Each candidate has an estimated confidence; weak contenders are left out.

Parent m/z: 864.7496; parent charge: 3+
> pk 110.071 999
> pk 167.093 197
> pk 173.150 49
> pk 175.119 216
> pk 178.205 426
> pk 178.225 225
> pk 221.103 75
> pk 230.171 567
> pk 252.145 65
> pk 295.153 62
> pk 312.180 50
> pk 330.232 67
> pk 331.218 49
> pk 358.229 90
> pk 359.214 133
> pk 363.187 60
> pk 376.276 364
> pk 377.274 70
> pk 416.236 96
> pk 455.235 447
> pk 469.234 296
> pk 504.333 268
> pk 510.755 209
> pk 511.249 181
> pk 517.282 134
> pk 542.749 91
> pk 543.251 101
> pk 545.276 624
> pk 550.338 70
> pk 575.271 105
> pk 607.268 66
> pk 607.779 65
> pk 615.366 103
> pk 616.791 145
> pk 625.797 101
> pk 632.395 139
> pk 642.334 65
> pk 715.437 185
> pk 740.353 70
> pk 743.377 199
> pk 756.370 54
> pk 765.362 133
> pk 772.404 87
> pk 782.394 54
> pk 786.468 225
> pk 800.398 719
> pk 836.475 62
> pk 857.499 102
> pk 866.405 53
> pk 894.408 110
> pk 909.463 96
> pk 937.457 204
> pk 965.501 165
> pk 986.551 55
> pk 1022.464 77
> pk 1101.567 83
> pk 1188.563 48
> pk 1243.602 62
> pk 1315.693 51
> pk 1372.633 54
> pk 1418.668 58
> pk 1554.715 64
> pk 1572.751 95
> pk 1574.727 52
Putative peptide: [+229.1629]-EGEPTGHM[+15.9949]ETLDEAAM[+15.9949]QQK[+229.1629] - near certain
Modified residues: a TMT 6/10/11-plex tag on the N-terminus, oxidation on M8, oxidation on M16 and a TMT 6/10/11-plex tag on K19 | Molecular formula: C101[13C]8H176N26[15N]2O40S2 | Theoretical neutral mass: 2591.2249 Da | Backbone bonds with an ion: 12 of 18 | Protein: Cardiomyopathy-associated protein 5 (Cmya5, Q70KF4) | Organism: Mus musculus | Measured neutral mass: 2591.227 Da | Residues whose order the peaks leave open: T10-M16
What each peak is: 110.071 = imm H | 230.171 = intact tag | 331.218 = a1 | 359.214 = b1 | 376.276 = y1 | 416.236 = b2 | 469.234 = b7^2 | 504.333 = y2 | 517.282 = a3 | 542.749 = b8^2 | 543.251 = b8^2 13C | 545.276 = b3 | 607.268 = b9^2 | 615.366 = y3-17 | 632.395 = y3 | 642.334 = b4 | 743.377 = b5 | 772.404 = a6 | 782.394 = b6-18 | 786.468 = y5-64 | 800.398 = b6 | 857.499 = y6-64 | 909.463 = a7 | 937.457 = b7 | 986.551 = y7-64 | 1101.567 = y8-64
Apparently also in the isolation window: [+229.1629]-QEYDEAGPSIVHR (2+, m/z 865.44): 175.119 = y1 | 312.180 = y2 | 765.362 = b4 | 836.475 = y8 | 894.408 = b5 | 1022.464 = b7 | 1243.602 = y11

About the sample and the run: Sample: Mus musculus. Recorded for this sample: run type: fraction series; material: tibialis anterior muscle. The digestion used trypsin. Which instrument and fragmentation? LTQ Orbitrap Elite and HCD.